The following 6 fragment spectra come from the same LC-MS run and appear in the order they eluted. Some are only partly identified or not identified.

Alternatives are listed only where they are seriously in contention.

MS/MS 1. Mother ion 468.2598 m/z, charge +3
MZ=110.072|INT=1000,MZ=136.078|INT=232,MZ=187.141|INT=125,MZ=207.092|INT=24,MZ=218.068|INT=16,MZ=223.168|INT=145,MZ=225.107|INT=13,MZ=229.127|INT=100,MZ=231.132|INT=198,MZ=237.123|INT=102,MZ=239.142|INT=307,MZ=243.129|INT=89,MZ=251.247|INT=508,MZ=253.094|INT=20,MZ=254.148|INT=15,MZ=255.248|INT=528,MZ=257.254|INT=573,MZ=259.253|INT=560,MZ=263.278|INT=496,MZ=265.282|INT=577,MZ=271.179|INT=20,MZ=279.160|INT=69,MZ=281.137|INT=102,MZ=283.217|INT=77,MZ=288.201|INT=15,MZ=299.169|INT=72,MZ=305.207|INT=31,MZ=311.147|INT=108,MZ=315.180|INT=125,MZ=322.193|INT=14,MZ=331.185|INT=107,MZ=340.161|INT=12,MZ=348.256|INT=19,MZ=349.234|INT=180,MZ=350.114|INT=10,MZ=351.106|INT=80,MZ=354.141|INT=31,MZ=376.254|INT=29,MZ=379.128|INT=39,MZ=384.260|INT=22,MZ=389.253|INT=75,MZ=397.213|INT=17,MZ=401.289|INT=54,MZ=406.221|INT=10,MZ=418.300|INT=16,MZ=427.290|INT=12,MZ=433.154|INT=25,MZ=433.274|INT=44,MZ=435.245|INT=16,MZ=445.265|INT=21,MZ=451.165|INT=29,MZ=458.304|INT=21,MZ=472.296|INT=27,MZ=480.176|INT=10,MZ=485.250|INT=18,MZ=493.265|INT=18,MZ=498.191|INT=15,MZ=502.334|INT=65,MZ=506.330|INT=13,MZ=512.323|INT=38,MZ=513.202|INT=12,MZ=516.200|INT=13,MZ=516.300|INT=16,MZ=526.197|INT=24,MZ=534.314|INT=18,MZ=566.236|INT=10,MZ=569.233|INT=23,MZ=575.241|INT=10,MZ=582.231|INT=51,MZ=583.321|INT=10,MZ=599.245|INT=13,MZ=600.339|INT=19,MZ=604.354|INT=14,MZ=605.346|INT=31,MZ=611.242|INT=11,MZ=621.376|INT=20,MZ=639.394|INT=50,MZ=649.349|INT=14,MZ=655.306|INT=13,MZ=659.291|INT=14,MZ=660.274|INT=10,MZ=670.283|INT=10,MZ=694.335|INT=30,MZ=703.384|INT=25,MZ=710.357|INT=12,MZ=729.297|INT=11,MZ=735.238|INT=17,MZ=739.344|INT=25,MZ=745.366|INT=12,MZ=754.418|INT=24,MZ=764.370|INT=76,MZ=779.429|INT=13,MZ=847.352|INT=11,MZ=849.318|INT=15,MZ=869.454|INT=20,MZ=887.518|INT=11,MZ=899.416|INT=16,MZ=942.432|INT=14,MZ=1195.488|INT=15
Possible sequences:
- [+304.2071]-AGTDDHTLIR, probability 0.90
Modified residues: a TMTpro tag on the N-terminus
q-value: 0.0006
Stretches of unproven order: I9-R10
Annotated peaks: imm(H) at 110.072; y(2)-NH3 at 271.179; y(2) at 288.201; a(1) at 348.256; b(1) at 376.254; y(3)-NH3 at 384.260; y(3) at 401.289; b(2) at 433.274; y(4) at 502.334; a(3) at 506.330; b(3)-H2O at 516.300; b(3) at 534.314; y(5)-H2O at 621.376; y(5) at 639.394; b(4) at 649.349; y(6) at 754.418; b(5) at 764.370; y(7) at 869.454

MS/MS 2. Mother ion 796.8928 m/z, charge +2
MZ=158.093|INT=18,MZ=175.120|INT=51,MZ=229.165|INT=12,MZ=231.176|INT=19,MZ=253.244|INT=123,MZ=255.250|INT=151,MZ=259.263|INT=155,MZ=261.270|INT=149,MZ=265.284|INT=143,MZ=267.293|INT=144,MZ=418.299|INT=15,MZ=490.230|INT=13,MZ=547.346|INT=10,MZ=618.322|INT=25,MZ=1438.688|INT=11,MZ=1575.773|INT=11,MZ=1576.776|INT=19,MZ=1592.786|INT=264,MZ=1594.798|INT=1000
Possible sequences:
- [+304.2071]-LQQQADDAEDR, probability 0.85
Modified residues: a TMTpro tag on the N-terminus
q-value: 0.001
Stretches of unproven order: Q2-D7, A8-D10
Annotated peaks: y(1)-NH3 at 158.093; y(1) at 175.120; b(1) at 418.299; y(4) at 490.230; precursor at 1592.786

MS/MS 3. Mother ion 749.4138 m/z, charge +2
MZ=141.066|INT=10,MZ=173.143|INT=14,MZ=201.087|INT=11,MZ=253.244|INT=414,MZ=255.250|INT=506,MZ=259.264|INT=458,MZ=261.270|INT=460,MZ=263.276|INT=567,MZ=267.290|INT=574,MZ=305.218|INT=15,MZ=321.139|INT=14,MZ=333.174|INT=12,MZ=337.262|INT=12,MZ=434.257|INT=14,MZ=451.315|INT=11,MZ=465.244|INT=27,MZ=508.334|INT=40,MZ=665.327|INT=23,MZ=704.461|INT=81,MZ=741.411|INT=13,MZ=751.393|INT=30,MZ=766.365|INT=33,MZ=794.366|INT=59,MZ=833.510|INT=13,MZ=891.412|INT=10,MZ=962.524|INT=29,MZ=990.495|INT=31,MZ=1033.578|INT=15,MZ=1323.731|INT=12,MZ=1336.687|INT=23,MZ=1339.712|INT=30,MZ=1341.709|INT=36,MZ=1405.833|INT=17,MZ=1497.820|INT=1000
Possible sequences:
- [+304.2071]-C[+57.0215]AEEPVGK[+304.2071], probability 0.80
Annotated peaks: y(1) at 451.315; b(1) at 465.244; y(2) at 508.334; b(3) at 665.327; y(4) at 704.461; b(4) at 794.366; y(5) at 833.510; b(5) at 891.412; b(6) at 990.495; y(7) at 1033.578; precursor at 1497.820

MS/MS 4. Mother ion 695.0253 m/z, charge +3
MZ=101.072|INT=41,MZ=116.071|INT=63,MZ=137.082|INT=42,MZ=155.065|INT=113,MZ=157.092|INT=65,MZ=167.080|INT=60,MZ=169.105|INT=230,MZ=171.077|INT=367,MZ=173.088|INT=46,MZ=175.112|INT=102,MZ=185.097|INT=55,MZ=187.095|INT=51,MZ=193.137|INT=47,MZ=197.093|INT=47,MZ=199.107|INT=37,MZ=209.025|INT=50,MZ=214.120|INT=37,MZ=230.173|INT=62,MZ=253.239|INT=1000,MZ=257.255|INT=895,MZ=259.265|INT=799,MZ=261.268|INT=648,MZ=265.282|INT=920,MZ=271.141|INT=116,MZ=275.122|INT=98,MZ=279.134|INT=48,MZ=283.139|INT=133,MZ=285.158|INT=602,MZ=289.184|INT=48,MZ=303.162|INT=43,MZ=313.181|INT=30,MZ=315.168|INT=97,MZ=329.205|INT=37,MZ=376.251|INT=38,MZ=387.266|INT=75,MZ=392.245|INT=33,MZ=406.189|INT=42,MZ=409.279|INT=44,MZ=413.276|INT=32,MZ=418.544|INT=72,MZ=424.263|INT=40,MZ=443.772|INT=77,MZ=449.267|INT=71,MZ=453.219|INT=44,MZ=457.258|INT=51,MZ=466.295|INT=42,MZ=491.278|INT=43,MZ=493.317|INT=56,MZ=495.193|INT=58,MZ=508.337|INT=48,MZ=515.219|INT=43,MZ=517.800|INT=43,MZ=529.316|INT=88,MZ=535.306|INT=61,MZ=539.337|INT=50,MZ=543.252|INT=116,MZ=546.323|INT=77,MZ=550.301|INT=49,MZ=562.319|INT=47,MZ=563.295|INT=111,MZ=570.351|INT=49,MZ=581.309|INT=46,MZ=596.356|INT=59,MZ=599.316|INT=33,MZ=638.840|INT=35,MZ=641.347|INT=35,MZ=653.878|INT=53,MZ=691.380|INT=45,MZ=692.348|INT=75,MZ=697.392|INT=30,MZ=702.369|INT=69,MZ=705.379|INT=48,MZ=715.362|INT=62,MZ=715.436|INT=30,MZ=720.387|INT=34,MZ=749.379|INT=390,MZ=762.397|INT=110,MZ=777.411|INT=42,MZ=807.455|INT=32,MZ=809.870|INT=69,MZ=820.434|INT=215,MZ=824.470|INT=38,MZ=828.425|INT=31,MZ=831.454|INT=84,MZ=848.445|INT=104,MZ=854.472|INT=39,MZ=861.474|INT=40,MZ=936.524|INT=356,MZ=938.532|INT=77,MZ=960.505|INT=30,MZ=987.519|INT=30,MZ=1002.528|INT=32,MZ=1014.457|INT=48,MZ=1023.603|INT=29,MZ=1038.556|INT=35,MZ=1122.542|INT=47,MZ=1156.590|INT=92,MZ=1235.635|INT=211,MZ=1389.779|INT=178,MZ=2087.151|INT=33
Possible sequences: no confident match

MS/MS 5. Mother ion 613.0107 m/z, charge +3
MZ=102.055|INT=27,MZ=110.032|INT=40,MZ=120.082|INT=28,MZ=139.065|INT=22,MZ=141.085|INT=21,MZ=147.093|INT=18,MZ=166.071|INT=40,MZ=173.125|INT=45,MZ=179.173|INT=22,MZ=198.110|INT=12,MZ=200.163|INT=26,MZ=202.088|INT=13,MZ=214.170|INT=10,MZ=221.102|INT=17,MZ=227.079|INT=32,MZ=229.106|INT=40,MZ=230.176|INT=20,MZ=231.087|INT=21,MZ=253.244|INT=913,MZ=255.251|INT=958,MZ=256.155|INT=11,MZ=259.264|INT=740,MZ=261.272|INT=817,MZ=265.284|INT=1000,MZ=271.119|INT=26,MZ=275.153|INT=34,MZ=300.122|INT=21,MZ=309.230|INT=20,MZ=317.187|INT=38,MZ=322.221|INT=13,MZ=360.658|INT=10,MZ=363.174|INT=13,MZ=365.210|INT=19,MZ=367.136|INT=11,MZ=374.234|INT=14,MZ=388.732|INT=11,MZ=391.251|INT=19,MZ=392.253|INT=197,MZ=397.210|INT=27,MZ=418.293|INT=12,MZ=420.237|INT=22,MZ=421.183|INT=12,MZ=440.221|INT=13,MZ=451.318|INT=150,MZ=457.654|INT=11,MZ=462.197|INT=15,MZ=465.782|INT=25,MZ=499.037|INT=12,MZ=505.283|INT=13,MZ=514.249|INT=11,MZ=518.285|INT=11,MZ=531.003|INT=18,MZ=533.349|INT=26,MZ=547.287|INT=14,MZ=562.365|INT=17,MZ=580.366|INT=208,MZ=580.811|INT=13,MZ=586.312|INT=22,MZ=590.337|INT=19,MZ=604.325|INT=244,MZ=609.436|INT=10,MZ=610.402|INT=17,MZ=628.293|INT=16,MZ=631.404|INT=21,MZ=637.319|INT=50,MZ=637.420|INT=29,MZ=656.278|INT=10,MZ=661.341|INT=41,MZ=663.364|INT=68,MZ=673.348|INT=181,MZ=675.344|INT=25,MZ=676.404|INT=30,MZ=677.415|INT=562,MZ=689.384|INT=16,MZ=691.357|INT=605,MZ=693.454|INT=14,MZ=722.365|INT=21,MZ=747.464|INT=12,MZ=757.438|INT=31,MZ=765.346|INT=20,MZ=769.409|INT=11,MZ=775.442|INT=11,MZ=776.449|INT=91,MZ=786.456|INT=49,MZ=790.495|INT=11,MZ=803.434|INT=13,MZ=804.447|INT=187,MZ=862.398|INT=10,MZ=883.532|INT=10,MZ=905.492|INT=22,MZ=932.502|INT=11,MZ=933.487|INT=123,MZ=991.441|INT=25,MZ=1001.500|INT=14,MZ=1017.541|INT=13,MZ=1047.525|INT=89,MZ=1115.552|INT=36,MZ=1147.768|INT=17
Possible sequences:
- [+304.2071]-SPDSLENIPEK[+304.2071], probability 0.99
Modified residues: a TMTpro tag on the N-terminus and a TMTpro tag on K11
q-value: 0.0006
Stretches of unproven order: P2-D3
Annotated peaks: imm(E) at 102.055; b(1) at 392.253; y(1) at 451.318; y(2) at 580.366; b(3)-H2O at 586.312; b(3) at 604.325; a(4) at 663.364; b(4)-H2O at 673.348; y(3) at 677.415; b(4) at 691.357; a(5) at 776.449; y(4) at 790.495; b(5) at 804.447; a(6) at 905.492; b(6) at 933.487; b(7) at 1047.525

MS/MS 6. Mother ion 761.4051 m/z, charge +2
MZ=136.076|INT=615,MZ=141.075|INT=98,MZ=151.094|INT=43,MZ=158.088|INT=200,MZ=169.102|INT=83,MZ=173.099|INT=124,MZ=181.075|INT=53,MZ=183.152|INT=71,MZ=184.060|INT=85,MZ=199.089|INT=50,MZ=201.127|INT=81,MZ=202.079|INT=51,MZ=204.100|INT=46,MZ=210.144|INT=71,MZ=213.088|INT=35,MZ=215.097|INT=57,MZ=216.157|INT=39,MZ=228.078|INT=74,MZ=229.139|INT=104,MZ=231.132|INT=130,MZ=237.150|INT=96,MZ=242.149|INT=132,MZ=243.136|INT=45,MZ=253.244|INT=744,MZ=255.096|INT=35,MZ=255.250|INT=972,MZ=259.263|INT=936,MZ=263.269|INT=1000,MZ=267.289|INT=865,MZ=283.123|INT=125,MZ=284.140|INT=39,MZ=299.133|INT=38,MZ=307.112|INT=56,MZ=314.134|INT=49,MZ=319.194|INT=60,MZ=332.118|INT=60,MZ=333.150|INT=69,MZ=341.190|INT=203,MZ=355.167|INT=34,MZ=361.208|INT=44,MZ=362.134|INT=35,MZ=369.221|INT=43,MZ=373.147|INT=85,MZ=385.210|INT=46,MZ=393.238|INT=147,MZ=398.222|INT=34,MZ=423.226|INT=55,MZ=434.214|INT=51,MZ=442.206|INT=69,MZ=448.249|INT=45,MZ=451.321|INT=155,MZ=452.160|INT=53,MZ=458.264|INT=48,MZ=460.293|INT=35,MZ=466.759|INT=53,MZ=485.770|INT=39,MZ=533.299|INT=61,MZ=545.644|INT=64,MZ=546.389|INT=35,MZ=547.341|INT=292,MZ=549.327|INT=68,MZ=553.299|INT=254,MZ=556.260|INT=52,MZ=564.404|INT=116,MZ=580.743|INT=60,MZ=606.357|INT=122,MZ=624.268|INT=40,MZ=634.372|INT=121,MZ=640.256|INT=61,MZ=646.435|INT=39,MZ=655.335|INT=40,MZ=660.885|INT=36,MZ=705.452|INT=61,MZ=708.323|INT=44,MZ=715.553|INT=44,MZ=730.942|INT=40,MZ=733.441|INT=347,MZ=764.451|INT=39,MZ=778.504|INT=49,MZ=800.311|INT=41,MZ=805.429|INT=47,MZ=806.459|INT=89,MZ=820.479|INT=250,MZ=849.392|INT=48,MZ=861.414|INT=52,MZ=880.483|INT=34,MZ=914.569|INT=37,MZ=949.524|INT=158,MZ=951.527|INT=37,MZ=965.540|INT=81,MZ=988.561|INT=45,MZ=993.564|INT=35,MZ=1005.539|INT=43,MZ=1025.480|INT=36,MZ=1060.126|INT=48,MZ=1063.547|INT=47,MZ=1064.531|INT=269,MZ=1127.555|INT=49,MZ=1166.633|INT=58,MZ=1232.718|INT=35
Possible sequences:
- [+304.2071]-LESVSEDPTQL, probability 0.75
Annotated peaks: y(2)-H2O at 242.149; y(2)-NH3 at 243.136; y(3) at 361.208; y(4) at 458.264; b(2) at 547.341; y(5)-NH3 at 556.260; b(3) at 634.372; b(4) at 733.441; b(5) at 820.479; b(6) at 949.524; b(7) at 1064.531

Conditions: The origin of the sample is Cricetulus griseus. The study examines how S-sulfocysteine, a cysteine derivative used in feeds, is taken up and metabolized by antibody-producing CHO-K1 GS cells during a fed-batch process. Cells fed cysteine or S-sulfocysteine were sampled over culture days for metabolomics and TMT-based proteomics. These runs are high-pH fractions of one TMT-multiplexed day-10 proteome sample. Sample conditions: run type: fraction series; strain: CHO-K1 GS; material: cells; extract: tryptic peptides, high pH reversed-phase fraction; fraction: fraction 1. Protein cleavage by trypsin. The instrument used was timsTOF Pro.